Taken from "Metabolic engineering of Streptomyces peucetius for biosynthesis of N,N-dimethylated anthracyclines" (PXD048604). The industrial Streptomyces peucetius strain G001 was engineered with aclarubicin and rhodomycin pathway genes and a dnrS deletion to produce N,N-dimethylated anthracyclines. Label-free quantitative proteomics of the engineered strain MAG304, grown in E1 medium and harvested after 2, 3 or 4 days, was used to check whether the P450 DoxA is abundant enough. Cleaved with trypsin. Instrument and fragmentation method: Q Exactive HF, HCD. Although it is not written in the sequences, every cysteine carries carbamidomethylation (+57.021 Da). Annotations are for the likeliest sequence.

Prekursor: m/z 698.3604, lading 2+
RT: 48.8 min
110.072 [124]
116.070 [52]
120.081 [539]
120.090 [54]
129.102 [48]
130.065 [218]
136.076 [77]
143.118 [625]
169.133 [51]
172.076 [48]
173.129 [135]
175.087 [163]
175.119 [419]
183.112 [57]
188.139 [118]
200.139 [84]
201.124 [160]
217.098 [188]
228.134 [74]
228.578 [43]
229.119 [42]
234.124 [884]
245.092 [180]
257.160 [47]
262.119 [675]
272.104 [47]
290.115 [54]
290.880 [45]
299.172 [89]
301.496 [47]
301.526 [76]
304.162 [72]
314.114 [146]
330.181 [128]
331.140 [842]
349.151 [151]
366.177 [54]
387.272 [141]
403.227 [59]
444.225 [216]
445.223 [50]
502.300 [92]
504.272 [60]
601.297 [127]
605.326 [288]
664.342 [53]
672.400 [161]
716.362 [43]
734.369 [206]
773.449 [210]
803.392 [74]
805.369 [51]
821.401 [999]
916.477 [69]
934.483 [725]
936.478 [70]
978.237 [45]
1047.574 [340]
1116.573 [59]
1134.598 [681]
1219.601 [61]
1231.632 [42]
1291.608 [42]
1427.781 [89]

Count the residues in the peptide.
12 amino acid residues.

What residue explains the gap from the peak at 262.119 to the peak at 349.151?
The two peaks differ by 87.032; this matches serine (S), residue mass 87.032.

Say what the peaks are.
[(120.081, "immonium F"), (173.129, "internal SL-CO"), (175.119, "y1"), (183.112, "internal SL-H2O"), (201.124, "internal SL"), (229.119, "internal VE"), (234.124, "a2"), (245.092, "b2-NH3"), (262.119, "b2"), (304.162, "y2"), (331.140, "b3-H2O"), (349.151, "b3"), (403.227, "y3"), (444.225, "b4-H2O"), (605.326, "y5"), (716.362, "y6-H2O"), (734.369, "y6"), (803.392, "y7-H2O"), (821.401, "y7"), (916.477, "y8-H2O"), (934.483, "y8"), (1047.574, "y9"), (1134.598, "y10")]

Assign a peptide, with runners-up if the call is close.
NFSLLSETTVER, 99%

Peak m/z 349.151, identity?
The signal at m/z 349.151 corresponds to b3, namely the first 3 residues (NFS), charge 1+.

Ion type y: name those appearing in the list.
y1, y2, y3, y5, y6, y7, y8, y9 and y10.